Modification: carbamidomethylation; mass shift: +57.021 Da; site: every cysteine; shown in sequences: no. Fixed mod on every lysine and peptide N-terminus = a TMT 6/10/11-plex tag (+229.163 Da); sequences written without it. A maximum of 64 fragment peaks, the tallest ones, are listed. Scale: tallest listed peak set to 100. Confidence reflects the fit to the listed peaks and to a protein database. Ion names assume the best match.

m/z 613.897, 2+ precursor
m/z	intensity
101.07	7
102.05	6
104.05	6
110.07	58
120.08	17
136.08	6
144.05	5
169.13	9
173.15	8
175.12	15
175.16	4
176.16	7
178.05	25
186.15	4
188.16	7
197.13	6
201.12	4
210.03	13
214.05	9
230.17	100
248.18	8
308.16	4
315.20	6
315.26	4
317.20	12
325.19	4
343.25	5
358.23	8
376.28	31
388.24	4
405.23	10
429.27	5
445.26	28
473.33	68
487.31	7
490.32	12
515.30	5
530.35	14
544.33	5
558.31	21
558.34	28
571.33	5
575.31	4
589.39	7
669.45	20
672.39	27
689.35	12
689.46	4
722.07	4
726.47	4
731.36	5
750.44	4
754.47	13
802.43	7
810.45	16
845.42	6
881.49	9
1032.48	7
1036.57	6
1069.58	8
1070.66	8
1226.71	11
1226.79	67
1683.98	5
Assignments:
- cleaved tag, 230.17
- b1, 317.20
- y1, 376.28
- b2, 388.24
- b3, 445.26
- y2, 473.33
- a4, 530.35
- b4, 558.34
- y4, 669.45
- a6, 726.47
- b6, 754.47
- precursor, 1226.79
Call: SAGLPVPK [confident]
Mods: only the fixed ones; Formula: C51[13C]8H101N11[15N]2O14; Monoisotopic mass: 1225.7800 Da; Share of listed intensity explained: 45%; Cleavages seen: 6 of 7; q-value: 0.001; Source protein: Neuron navigator 2 (NAV2, Q8IVL1); Position in protein: 1245-1252; Precursor neutral mass: 1225.779 Da; Residues whose order the peaks leave open: P5-V6

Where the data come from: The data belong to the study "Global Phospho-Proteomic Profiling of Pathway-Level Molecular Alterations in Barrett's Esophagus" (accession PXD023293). Source organism: Homo sapiens. Sample details: material: esophageal biopsy; multiplexed: Barrett's esophagus, paired adjacent normal and non-Barrett's control biopsies. Enzyme: trypsin. What were the spectra measured on? Q Exactive HF-X. Charge deconvolution was applied to those fragments whose charge was readable.